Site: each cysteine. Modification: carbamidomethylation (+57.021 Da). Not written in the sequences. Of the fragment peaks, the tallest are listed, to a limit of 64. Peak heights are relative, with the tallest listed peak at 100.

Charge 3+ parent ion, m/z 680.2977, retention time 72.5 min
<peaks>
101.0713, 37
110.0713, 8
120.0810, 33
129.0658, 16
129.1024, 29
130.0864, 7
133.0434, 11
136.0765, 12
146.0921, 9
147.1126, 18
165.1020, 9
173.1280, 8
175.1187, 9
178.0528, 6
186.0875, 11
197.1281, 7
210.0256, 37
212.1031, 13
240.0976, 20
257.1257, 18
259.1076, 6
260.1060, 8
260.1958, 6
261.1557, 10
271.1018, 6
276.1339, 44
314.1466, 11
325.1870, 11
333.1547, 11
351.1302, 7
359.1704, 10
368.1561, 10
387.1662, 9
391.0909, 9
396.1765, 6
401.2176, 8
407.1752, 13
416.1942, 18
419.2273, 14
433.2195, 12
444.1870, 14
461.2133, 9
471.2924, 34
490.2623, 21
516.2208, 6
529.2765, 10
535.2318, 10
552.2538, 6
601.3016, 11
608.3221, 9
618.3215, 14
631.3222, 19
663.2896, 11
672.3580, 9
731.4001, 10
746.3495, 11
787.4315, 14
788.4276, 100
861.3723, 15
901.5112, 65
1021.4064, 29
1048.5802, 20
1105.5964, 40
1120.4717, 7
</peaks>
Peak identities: 147.1126 = y1 +K; 260.1958 = y2 +I; 471.2924 = y4 +PN; 631.3222 = y5 +C; 746.3495 = y6 +D; 861.3723 = y7 +D; 1021.4064 = y8 +C; 1120.4717 = y9 +V; 276.1339 = b2 +FQ; 407.1752 = b3 +M; 535.2318 = b4 +Q; 663.2896 = b5 +Q; 129.1024 = y1-H2O; 130.0864 = y1-NH3; 259.1076 = b2-NH3; 325.1870 = PNI internal; 391.0909 = CDD internal; 516.2208 = QMQQ internal; 101.0713 = immonium Q; 120.0810 = immonium F; 133.0434 = immonium C(cam)
Likeliest peptide: FQMQQQQVCDDCPNIK (99%)
Theoretical neutral mass: 2037.8707 Da; Share of listed intensity explained: 35%; Bonds covered: 12 of 15; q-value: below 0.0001; Observed mass: 2037.871 Da

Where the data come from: Taxon: Dreissena rostriformis bugensis. The sample: material: digestive gland. The proteins underwent trypsin digestion. Spectra were acquired on Q Exactive HF-X.